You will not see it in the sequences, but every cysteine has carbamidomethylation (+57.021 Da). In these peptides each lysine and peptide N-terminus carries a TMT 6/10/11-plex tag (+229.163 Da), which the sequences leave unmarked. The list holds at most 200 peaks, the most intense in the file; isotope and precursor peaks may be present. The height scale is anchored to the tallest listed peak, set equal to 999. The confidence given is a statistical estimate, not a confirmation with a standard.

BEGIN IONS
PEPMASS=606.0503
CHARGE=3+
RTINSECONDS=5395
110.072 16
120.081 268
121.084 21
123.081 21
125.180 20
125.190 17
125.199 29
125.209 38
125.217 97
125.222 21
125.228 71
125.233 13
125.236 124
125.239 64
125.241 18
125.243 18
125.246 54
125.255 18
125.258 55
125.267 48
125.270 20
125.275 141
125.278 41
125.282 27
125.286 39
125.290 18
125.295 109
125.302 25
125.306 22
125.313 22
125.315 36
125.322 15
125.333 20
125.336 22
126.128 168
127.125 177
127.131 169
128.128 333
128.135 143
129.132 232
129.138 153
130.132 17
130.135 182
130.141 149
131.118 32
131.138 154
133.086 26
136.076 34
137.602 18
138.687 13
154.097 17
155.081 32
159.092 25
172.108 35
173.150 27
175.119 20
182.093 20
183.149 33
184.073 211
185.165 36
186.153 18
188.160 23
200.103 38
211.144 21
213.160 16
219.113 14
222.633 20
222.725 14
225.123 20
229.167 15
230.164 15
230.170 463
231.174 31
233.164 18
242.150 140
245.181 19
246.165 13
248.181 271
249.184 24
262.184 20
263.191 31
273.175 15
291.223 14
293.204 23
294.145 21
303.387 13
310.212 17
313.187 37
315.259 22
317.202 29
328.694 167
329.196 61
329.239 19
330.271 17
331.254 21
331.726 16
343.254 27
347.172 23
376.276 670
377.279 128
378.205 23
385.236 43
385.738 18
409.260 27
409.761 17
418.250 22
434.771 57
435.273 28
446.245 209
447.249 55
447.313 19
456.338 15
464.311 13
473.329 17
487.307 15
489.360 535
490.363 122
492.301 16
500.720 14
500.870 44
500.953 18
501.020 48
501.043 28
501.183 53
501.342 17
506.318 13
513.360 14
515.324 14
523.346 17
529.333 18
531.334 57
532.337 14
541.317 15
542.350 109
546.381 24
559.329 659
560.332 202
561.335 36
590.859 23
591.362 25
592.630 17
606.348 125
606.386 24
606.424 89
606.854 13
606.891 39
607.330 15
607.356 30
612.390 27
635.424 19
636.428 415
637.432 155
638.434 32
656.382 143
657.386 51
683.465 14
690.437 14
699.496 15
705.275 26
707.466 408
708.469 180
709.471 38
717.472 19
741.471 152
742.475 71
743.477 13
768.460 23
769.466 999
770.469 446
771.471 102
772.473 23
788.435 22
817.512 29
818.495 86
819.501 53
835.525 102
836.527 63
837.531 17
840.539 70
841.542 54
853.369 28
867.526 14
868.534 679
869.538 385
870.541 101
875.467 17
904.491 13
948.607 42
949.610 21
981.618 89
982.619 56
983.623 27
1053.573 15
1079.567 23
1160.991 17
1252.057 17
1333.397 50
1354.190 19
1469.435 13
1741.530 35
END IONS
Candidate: SELPLVIQAFLK
Assignment confidence: 0.99
Competing matches: none
Elemental formula: C81[13C]8H148N16[15N]2O21
Theoretical neutral mass: 1815.1276 Da
Precursor error: +0.8 ppm
Explained intensity: 71%
Protein's organism: Gadus morhua
Neutral mass: 1815.129 Da
Residues the ladder does not order: none
Labelled peaks:
immonium F 120.081
immonium F 13C 121.084
reporter ion 126.128
reporter ion 127.125
reporter ion 127.131
reporter ion 128.128
reporter ion 128.135
reporter ion 129.132
reporter ion 129.138
reporter ion 130.132
reporter ion 130.135
reporter ion 130.141
reporter ion 131.138
QA-CO internal 172.108
LP-CO internal 183.149
LV-CO internal 185.165
QA internal 200.103
LP internal 211.144
LV internal 213.160
AF internal 219.113
tag ion 230.170
tag ion 13C 231.174
IQ internal 242.150
y(2) 2+ 245.181
PLV internal 310.212
IQA internal 313.187
b(1) 317.202
QAF internal 347.172
y(1) 376.276
y(1) 13C 377.279
a(2) 418.250
b(2) 446.245
b(2) 13C 447.249
y(2) 489.360
y(2) 13C 490.363
a(3) 531.334
a(3) 13C 532.337
b(3)-H2O 541.317
b(3) 559.329
b(3) 13C 560.332
b(3) 13C2 561.335
y(3) 636.428
y(3) 13C 637.432
y(3) 13C2 638.434
b(4) 656.382
b(4) 13C 657.386
y(4)-NH3 690.437
y(4) 707.466
y(4) 13C 708.469
y(4) 13C2 709.471
y(11)-H2O 2+ 741.471
b(5) 769.466
b(5) 13C 770.469
b(5) 13C2 771.471
b(5) 13C3 772.473
y(5)-NH3 818.495
y(5)-NH3 13C 819.501
y(5) 835.525
y(5) 13C 836.527
y(5) 13C2 837.531
a(6) 840.539
a(6) 13C 841.542
b(6) 868.534
b(6) 13C 869.538
b(6) 13C2 870.541
y(6) 948.607
y(6) 13C 949.610
b(7) 981.618
b(7) 13C 982.619
b(7) 13C2 983.623

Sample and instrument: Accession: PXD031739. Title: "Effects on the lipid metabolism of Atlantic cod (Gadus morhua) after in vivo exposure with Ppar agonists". Sample: Gadus morhua. Recorded for this sample: material: liver. Proteins were proteolysed with trypsin. Precursors were fragmented using HCD; instrument: Q Exactive.